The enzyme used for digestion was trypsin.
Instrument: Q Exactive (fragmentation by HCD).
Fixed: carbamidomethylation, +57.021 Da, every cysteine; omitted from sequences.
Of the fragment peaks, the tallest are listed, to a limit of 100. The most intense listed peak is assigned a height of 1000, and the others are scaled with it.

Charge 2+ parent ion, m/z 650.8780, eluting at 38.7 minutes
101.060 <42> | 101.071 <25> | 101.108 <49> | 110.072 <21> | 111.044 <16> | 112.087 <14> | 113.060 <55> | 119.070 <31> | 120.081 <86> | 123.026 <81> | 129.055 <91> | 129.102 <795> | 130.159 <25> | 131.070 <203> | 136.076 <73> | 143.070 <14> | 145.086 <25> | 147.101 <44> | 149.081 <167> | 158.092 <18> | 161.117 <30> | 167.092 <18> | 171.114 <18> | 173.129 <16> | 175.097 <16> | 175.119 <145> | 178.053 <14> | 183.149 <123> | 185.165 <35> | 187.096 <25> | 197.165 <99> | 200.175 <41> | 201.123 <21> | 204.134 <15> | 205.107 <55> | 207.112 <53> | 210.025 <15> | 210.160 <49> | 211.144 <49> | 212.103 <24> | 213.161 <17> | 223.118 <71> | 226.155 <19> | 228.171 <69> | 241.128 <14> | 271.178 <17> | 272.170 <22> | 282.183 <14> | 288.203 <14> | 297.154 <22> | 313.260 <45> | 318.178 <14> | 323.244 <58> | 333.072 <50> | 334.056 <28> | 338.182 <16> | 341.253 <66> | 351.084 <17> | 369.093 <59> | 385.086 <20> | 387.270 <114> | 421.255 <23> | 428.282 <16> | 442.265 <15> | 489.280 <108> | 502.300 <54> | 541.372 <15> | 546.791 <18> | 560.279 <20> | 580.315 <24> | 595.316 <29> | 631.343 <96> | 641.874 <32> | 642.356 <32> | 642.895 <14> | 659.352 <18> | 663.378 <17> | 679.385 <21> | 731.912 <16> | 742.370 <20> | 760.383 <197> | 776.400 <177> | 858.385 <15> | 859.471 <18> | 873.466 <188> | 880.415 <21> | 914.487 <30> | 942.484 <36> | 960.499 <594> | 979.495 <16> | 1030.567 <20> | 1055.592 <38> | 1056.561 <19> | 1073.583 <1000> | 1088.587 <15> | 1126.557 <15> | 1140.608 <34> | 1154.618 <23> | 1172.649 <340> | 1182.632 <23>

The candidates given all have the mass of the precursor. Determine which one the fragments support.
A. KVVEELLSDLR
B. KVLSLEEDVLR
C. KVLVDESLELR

Select B (KVLSLEEDVLR). Number of matched b and y ions: 5 for A, 15 for B and 7 for C.

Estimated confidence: 0.99
Interpreted peaks: 101.108 (a1+), 112.087 (imm(R-NH3)), 158.092 (y1-NH3+), 173.129 (internal-LS-CO), 175.119 (y1+), 185.165 (internal-VL-CO), 200.175 (a2+), 201.123 (internal-LS), 210.160 (b2-H2O+), 211.144 (b2-NH3+), 213.161 (internal-VL), 228.171 (b2+), 271.178 (y2-NH3+), 288.203 (y2+), 313.260 (a3+), 323.244 (b3-H2O+), 341.253 (b3+), 387.270 (y3+), 428.282 (b4+), 502.300 (y4+), 541.372 (b5+), 631.343 (y5+), 641.874 (precursor-H2O++), 642.356 (precursor-NH3++), 742.370 (y6-H2O+), 760.383 (y6+), 873.466 (y7+), 914.487 (b8+), 942.484 (y8-H2O+), 960.499 (y8+), 1056.561 (y9-NH3+), 1073.583 (y9+), 1172.649 (y10+)